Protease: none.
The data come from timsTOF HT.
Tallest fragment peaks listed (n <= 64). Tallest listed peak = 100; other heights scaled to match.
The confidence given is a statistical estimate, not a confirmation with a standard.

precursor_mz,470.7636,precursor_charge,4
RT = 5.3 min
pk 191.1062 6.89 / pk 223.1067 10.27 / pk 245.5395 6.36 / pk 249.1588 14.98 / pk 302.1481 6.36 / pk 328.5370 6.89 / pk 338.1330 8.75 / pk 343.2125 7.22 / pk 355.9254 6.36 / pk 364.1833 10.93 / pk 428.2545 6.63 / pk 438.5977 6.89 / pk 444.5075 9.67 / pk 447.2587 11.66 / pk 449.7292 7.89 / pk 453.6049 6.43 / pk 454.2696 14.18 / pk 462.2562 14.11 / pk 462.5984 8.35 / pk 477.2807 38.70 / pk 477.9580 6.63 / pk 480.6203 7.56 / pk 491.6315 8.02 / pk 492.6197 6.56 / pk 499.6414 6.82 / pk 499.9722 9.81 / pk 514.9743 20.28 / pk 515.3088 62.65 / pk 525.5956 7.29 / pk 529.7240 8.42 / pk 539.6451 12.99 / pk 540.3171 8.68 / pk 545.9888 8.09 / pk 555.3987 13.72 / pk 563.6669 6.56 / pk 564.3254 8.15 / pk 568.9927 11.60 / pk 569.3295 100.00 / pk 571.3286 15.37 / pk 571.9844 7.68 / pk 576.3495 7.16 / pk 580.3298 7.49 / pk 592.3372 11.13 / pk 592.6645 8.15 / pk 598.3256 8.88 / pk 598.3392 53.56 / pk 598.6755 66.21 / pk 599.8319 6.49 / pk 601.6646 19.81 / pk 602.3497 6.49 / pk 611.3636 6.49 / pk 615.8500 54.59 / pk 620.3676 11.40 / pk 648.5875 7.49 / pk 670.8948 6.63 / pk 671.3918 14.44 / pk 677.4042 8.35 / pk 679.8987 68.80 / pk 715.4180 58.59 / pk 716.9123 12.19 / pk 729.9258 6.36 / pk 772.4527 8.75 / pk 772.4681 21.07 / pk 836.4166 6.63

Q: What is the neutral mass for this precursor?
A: Result 1879.025 Da; calc: (m/z − 1.00728) × 4.

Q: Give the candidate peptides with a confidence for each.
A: SSYLAKADQKRGKKQTA
Confidence: very strong
Competing matches: none found

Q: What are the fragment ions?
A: 191.1062 = y2, 338.1330 = b3, 447.2587 = y4, 453.6049 = y12 3+, 477.2807 = y13 3+, 514.9743 = y14 3+, 569.3295 = y15 3+, 571.3286 = y10-H2O 2+, 580.3298 = y10 2+, 598.3392 = y16 3+, 598.6755 = y16 3+ isotope, 615.8500 = y11 2+, 670.8948 = y12-H2O 2+, 671.3918 = y12-NH3 2+, 679.8987 = y12 2+, 715.4180 = y13 2+, 836.4166 = b8

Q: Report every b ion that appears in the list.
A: b3 and b8.

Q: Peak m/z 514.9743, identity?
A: Peak at m/z 514.9743, assigned y14 3+: the last 14 residues (LAKADQKRGKKQTA), charge 3+.

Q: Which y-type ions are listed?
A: y2, y4, y10, y11, y12, y13, y14, y15 and y16.